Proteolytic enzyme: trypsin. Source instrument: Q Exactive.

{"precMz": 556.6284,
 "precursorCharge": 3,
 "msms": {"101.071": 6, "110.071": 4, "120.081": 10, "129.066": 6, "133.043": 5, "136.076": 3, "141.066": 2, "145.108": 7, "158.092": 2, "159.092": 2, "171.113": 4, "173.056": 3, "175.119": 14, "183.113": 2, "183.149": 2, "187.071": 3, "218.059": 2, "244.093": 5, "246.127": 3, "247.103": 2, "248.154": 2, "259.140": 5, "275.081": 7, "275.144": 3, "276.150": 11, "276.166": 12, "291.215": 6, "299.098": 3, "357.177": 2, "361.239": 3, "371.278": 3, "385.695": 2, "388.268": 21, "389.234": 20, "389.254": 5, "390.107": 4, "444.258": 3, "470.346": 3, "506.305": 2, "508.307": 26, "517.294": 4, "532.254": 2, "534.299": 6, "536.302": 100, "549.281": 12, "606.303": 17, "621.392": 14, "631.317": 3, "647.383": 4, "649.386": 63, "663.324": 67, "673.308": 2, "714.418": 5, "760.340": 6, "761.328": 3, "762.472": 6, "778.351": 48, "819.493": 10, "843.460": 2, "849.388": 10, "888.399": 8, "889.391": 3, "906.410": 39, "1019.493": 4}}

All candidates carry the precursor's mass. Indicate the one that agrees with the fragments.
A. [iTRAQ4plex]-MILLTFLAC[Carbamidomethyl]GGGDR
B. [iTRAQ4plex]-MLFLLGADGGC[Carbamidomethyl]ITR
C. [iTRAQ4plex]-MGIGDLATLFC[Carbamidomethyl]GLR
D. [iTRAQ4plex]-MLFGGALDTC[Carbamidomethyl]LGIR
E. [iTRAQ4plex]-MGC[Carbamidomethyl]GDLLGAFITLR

Chosen: B ([iTRAQ4plex]-MLFLLGADGGC[Carbamidomethyl]ITR).

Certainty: very high
Assigned peaks:
* 536.30 = b(3)
* 663.32 = y(6)
* 649.39 = b(4)
* 778.35 = y(7)
* 906.41 = y(9)
* 508.31 = a(3)
* 389.23 = b(2)
* 606.30 = y(5)
* 175.12 = y(1)
* 621.39 = a(4)
* 276.17 = y(2)
* 549.28 = y(4)
* 276.15 = b(1)
* 120.08 = imm. F
* 849.39 = y(8)
* 819.49 = b(6)
* 888.40 = y(9)-H2O
* 145.11 = whole tag
* 275.08 = GGC[Carbamidomethyl] internal
* 101.07 = GA-CO internal
* 760.34 = y(7)-H2O
* 762.47 = b(5)
* 129.07 = GA internal
* 259.14 = y(2)-NH3
* 244.09 = GAD internal
* 389.25 = y(3)
* 133.04 = imm. C(cam)
* 171.11 = LG internal
* 390.11 = DGGC[Carbamidomethyl] internal
* 1019.49 = y(10)
* 631.32 = y(12)-H2O++
* 889.39 = y(9)-NH3
* 173.06 = DG internal
* 187.07 = AD internal
* 361.24 = a(2)
* 275.14 = y(4)++
* 761.33 = y(7)-NH3
* 158.09 = y(1)-NH3
* 248.15 = a(1)
* 218.06 = GC[Carbamidomethyl] internal
* 532.25 = y(4)-NH3
* 357.18 = LGAD internal